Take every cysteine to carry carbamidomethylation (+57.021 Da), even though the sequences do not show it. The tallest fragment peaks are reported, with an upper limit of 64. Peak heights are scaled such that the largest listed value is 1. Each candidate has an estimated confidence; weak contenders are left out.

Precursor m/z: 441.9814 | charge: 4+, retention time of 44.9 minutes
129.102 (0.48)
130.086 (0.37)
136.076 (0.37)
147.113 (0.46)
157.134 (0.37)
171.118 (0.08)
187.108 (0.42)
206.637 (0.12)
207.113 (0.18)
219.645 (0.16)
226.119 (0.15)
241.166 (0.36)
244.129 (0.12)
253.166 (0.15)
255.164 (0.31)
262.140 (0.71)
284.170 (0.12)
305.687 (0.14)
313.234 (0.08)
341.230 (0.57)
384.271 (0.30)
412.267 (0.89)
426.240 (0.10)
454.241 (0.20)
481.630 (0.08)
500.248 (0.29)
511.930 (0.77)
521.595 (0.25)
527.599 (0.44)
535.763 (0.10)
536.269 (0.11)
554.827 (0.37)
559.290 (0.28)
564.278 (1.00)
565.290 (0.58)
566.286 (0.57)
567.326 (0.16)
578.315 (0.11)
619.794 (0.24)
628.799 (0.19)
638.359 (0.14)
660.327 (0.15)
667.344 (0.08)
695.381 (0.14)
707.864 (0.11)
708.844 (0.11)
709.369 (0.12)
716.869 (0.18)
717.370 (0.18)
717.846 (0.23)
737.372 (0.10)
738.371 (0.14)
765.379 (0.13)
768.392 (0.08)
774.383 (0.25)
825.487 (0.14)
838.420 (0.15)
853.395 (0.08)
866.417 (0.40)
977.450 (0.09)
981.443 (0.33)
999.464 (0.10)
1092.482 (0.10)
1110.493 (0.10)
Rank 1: ALRAPEGAFRASFEDK
Assignment confidence: 0.99
Modified residues: none
Elemental formula: C78H121N23O24
Calculated monoisotopic mass: 1763.8955 Da
Error: +0.6 ppm
Intensity explained: 51%
Source protein: Ribosome biogenesis protein BMS1 homolog (BMS1, Q14692)
Protein positions: 1074-1089
Species: Homo sapiens
Precursor neutral mass: 1763.896 Da
Residues whose order the peaks leave open: F9-E14
Fragment ions: 147.113 y1+, 262.140 y2+, 500.248 y8++, 535.763 y9++, 564.278 y10++, 628.799 y11++, 527.599 y14+++, 565.290 y15+++, 341.230 b3+, 171.118 b3++, 412.267 b4+, 206.637 b4++, 255.164 b5++, 638.359 b6+, 695.381 b7+, 129.102 y1-H2O+, 130.086 y1-NH3+, 244.129 y2-H2O+, 619.794 y11-H2O++, 157.134 a2+, 313.234 a3+, 384.271 a4+, 454.241 RAPE internal, 536.269 y9++ isotope

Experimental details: Source organism: Homo sapiens. Experimental condition: strain: U2OS; treatment: hydroxyurea; time: 24 h; extract: His10-SUMO-2 conjugate purification (denaturing). The peptides result from digestion with trypsin. Ion dissociation was performed by HCD.